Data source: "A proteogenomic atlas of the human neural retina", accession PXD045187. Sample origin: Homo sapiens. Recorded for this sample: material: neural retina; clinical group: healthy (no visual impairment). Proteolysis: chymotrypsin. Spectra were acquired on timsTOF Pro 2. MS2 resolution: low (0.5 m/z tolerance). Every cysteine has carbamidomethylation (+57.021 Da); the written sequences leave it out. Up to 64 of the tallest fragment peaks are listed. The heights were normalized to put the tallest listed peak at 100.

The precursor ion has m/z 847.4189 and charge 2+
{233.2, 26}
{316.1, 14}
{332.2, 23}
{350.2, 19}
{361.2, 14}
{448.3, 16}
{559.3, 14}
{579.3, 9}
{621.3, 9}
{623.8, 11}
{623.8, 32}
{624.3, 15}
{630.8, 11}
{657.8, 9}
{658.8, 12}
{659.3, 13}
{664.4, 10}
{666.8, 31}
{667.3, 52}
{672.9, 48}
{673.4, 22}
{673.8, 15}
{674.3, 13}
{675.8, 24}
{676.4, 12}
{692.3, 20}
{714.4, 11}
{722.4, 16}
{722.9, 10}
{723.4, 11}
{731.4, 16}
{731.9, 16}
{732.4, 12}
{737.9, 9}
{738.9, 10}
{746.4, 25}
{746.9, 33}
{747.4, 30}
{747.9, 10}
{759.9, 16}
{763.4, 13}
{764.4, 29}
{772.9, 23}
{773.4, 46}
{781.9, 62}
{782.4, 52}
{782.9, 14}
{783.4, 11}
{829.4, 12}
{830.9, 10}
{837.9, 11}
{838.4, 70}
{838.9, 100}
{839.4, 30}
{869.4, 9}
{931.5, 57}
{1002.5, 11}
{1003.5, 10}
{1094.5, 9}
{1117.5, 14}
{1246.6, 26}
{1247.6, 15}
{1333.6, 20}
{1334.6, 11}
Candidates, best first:
  TTFPNKELADESQTL (secure, 99%)
Molecular formula: C73H116N18O28 | Precursor mass error: +1.5 ppm | Intensity explained: 44% | Bond coverage: 9 of 14 | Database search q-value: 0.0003 | Protein: NSFL1 cofactor p47 (NSFL1C, Q9UNZ2) | Protein positions: 341-355 | Residues whose order the peaks leave open: T1-F3, N5-L8
Fragment assignments:
* 233.2 = y2
* 361.2 = y3
* 448.3 = y4
* 692.3 = y6
* 763.4 = y7
* 1247.6 = y11
* 672.9 = y12²⁺
* 350.2 = b3
* 931.5 = b8
* 1002.5 = b9
* 1117.5 = b10
* 1246.6 = b11
* 623.8 = b11²⁺
* 1333.6 = b12
* 667.3 = b12²⁺
* 731.4 = b13²⁺
* 781.9 = b14²⁺
* 332.2 = b3-H2O
* 559.3 = y5-H2O or b10²⁺
* 746.4 = y13²⁺ or y7-NH3
* 838.4 = prec-H2O²⁺
* 1334.6 = b12 iso1